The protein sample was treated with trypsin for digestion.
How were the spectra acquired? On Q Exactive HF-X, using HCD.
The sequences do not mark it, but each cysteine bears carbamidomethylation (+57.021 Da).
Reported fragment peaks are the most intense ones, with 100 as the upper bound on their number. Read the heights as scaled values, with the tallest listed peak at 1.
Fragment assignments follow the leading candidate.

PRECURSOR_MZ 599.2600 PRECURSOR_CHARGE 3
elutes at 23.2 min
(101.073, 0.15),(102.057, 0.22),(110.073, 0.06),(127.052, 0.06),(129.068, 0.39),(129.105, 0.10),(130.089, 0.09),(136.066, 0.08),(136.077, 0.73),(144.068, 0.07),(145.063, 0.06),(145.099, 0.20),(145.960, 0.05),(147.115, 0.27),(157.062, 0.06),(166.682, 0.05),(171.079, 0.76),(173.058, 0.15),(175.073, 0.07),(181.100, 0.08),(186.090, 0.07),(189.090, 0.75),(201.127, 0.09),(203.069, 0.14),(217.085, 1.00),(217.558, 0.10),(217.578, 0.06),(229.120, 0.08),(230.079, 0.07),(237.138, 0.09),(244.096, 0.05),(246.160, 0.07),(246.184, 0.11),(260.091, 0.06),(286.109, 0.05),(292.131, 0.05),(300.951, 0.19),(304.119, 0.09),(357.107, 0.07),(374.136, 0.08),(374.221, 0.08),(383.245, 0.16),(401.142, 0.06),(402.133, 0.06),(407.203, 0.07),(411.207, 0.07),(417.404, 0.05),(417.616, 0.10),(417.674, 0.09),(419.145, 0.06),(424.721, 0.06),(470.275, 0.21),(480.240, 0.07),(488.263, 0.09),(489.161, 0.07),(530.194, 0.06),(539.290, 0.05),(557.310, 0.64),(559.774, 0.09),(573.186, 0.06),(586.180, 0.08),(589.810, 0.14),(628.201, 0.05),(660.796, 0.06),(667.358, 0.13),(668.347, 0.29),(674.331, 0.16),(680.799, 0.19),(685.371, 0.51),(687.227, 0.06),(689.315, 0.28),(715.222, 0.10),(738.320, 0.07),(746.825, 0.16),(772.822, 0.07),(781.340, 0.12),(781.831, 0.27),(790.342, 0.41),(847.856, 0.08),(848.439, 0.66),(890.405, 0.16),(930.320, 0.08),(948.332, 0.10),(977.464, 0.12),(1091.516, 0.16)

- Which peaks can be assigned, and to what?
  * 101.073 = Q immonium
* 102.057 = E immonium
* 110.073 = H immonium
* 129.105 = y1-H2O
* 130.089 = y1-NH3
* 136.077 = Y immonium
* 145.063 = internal DG-CO
* 147.115 = y1
* 157.062 = internal SS-H2O
* 173.058 = internal DG
* 175.073 = internal SS
* 189.090 = a2
* 203.069 = internal DS
* 217.085 = b2
* 230.079 = internal ND
* 237.138 = internal HV
* 244.096 = internal NE
* 246.184 = y2
* 260.091 = internal SDG
* 286.109 = b3-H2O
* 292.131 = internal YQ
* 304.119 = b3
* 374.136 = internal SDGN
* 383.245 = y3
* 401.142 = b4-H2O
* 402.133 = internal DGND
* 419.145 = b4
* 424.721 = y7²⁺
* 470.275 = y4
* 480.240 = y8-H2O²⁺
* 539.290 = y5-H2O
* 557.310 = y5
* 573.186 = b6-NH3
* 660.796 = y11²⁺
* 667.358 = y6-H2O
* 668.347 = y6-NH3
* 680.799 = y12-NH3²⁺
* 685.371 = y6
* 687.227 = b7-H2O
* 689.315 = y12²⁺
* 738.320 = y13-NH3²⁺
* 746.825 = y13²⁺
* 781.340 = y14-H2O²⁺
* 781.831 = y14-NH3²⁺
* 790.342 = y14²⁺
* 847.856 = y15²⁺
* 848.439 = y7
* 930.320 = b9-H2O
* 948.332 = b9
* 977.464 = y8
* 1091.516 = y9

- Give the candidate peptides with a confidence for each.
  TDSDGNDNEYQSSHVK, 99%

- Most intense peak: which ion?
  You are looking at b2 at m/z 217.085, which corresponds to the first 2 residues (TD), charge 1+.

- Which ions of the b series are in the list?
  b2, b3, b4 and b9.

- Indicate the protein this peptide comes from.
  YopX protein domain-containing protein (RAK27_17645, A0AAW9KEC1, Carnobacterium maltaromaticum), residues 120 to 135.